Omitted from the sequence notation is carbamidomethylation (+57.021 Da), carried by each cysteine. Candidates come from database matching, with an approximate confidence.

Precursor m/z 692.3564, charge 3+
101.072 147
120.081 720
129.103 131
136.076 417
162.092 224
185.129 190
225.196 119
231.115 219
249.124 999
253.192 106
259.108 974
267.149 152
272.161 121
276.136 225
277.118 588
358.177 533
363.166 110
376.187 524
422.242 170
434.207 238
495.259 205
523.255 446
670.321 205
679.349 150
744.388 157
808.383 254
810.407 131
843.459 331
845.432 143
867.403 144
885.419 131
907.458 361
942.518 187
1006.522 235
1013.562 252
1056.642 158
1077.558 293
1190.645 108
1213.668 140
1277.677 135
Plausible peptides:
1. (+26.02)-YSVFFQSLAVVEQEM(+15.99)KK (0.90)
Modifications: an acetaldehyde adduct on the N-terminus and oxidation on M15
Monoisotopic mass: 2074.0445 Da
Matched intensity: 86%
Bonds covered: 12 of 16
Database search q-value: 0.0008
Protein: 26S proteasome non-ATPase regulatory subunit 6 (PSMD6, Q15008)
Position in protein: 268-284
Precursor neutral mass: 2074.047 Da
Order not fixed by the main ion series: Y1-S2, Q13-E14, M15-K17
Fragment matches:
a2 249.124
b2-H2O 259.108
imm F 120.081
b2 277.118
b3-H2O 358.177
b3 376.187
b4 523.255
imm Y 136.076
y7 907.458
y7-CH4SO 843.459
y9 1077.558
y6 808.383
y9-CH4SO 1013.562
y8 1006.522
internal-FQ 276.136
a1 162.092
y8-NH3²⁺ 495.259
b5 670.321
internal-LA 185.129
y3 422.242
y6-CH4SO 744.388
y5 679.349
imm Q 101.072
b7-H2O 867.403
y11 1277.677
y1-H2O 129.103
b7 885.419
internal-SLA 272.161
internal-FQS 363.166
y10 1190.645

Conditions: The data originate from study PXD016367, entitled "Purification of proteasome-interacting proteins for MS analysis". The material is from Homo sapiens. Conditions of this sample: strain: HCT116; material: cells; genotype: PSMD6-EGFP-3xFLAG knock-in (homozygous); treatment: formaldehyde cross-linking 0.2%; extract: anti-FLAG pull-down, FLAG peptide elution. Proteolytic enzyme: trypsin. Acquired on Q Exactive with HCD.